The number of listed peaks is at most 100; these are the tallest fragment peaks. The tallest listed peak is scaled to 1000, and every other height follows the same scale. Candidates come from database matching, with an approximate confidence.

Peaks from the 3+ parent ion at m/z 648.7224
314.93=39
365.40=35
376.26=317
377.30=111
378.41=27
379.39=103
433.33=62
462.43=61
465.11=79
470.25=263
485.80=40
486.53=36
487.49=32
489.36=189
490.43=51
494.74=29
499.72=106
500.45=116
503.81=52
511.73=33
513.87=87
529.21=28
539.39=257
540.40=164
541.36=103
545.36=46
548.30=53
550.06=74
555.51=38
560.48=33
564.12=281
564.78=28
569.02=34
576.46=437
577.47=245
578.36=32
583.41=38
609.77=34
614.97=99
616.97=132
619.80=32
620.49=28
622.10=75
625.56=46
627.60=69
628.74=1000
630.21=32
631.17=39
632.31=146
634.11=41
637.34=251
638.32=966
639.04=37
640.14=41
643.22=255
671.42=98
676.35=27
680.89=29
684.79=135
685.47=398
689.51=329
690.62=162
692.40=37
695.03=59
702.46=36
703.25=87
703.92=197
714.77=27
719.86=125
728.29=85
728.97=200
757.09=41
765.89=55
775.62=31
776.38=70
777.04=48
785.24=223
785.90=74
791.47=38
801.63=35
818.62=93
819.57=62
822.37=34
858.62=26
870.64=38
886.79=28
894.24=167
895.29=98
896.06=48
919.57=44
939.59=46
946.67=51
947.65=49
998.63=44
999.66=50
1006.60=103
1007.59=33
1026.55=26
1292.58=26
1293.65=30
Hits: {"(+229.16)-RLEELQQELSLK(+229.16)": 0.99}
Modified residues: a TMT 6/10/11-plex tag on the N-terminus and a TMT 6/10/11-plex tag on K12
Chemical formula: C80[13C]8H152N20[15N]2O26
Theoretical neutral mass: 1943.1457 Da
Mass error: -0.2 ppm
Bonds covered: 8 of 11
From protein: Leucine-rich repeat-containing protein 45 (LRRC45, Q96CN5)
Residues: 550-561
Taxon: Homo sapiens
Order not fixed by the main ion series: R1-E4
Assignments:
628.74	b8++
576.46	y3
689.51	y4
376.26	y1
564.12	b7++
785.24	b11++
489.36	y2
690.62	y4 isotope
684.79	b9++
377.30	y1 isotope
499.72	b6++
379.39	b4++
671.42	y4-H2O
818.62	y5
728.29	b10++
819.57	y5 isotope
946.67	y6
490.43	y2 isotope
998.63	b6
870.64	b5

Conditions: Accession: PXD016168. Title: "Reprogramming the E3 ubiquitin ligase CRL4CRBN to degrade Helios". The biological source of the sample is Homo sapiens. Experimental condition: run type: fraction series; strain: Jurkat; material: cells; health: T-cell acute lymphoblastic leukemia cell line; time: 4 hours; tmt channels: vehicle (DMSO) x3, ALV1 1 µM, ALV2 1 µM; fraction: 15. Digestion was done with trypsin. Instrument = Orbitrap Fusion Lumos; fragmentation = CID. Expect fragment mass errors of up to 0.5 m/z.